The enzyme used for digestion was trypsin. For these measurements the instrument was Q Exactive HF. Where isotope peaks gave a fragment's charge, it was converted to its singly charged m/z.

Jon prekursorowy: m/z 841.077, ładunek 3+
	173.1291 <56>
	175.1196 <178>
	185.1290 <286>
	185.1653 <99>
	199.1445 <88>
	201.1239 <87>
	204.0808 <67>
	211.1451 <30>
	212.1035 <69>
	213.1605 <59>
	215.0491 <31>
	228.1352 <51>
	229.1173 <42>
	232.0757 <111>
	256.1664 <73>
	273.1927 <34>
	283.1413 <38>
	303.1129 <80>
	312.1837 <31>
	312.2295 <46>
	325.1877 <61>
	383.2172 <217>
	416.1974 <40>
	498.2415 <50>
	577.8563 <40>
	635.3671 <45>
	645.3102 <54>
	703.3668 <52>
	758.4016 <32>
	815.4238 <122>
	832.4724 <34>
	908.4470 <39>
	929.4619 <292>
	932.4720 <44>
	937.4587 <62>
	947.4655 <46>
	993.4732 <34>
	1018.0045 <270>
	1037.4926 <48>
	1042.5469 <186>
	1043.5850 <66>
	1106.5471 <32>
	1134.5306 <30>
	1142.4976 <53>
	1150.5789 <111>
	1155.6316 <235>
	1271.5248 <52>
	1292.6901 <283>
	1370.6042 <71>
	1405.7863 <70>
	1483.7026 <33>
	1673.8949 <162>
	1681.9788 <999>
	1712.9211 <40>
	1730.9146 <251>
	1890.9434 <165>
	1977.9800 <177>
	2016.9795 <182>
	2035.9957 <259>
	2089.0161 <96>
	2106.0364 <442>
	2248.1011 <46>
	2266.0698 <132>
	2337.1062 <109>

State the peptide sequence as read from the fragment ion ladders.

Converting the precursor at m/z 841.077 (3+) to neutral mass gives 2520.209 Da.

y ladder, read from the C-terminal end, beginning with water plus a proton (19.018):
y1 175.1196: +156.1018 = R
y3 383.2172: +208.0976 = possibly A + H (order not shown)
y4 498.2415: +115.0243 = D
y5 645.3102: +147.0687 = F
y6 758.4016: +113.0914 = L/I
y7 815.4238: +57.0222 = G
y8 929.4619: +114.0381 = N
y9 1042.5469: +113.0850 = L/I
y10 1155.6316: +113.0847 = L/I
y11 1292.6901: +137.0585 = H
y12 1405.7863: +113.0962 = L/I
y(n) 1673.8949: +268.1086 = possibly H + M (order not shown)
y(n) 1730.9146: +57.0197 = G
y(n) 1890.9434: +160.0288 = C(+57.02)
y(n) 1977.9800: +87.0366 = S
y(n) 2106.0364: +128.0564 = possibly Q, or A + G (order not shown)
y(n) 2266.0698: +160.0334 = C(+57.02)
y(n) 2337.1062: +71.0364 = A
MH+ exceeds the last y ion by 184.11, corresponding to possibly A + L/I (order not shown)

b ions, from the N-terminus, starting at a proton (1.007):
b2 185.1290: +184.1217 = possibly A + L/I (order not shown)
b3 256.1664: +71.0374 = A
b4 416.1974: +160.0310 = C(+57.02)

What the steps support is <184.1217>AC[Carbamidomethyl]<128.0564>SC[Carbamidomethyl]G<268.1086>LHLLNGLFD<208.0976>R; they leave the rest open. L is written for L/I.

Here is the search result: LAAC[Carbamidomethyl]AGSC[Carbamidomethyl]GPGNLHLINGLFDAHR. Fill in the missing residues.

Gap 184.1217 -> LA (184.121)
Gap 128.0564 -> AG (128.059)
Gap 268.1086 -> PGN (268.117)
Gap 208.0976 -> AH (208.096)
Whole peptide: calculated 2520.211 Da, measured 2520.209.

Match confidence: high, 99%
Peaks accounted for: y1+ 175.1196, y3+ 383.2172, y4+ 498.2415, y5+ 645.3102, y6+ 758.4016, y7+ 815.4238, y8+ 929.4619, y9+ 1042.5469, y10+ 1155.6316, y11+ 1292.6901, y12+ 1405.7863, y15+ 1673.8949, y16+ 1730.9146, y17+ 1890.9434, y18+ 1977.9800, y19++ 1018.0045, y20+ 2106.0364, y21+ 2266.0698, y22+ 2337.1062, b2+ 185.1290, b3+ 256.1664, b4+ 416.1974, y17-NH3++ 937.4587, y19-H2O+ 2016.9795, y20-NH3+ 2089.0161, int. AC[Carbamidomethyl]-CO 204.0808, int. GPG 212.1035, int. NL 228.1352, int. AC[Carbamidomethyl] 232.0757, int. AAC[Carbamidomethyl] 303.1129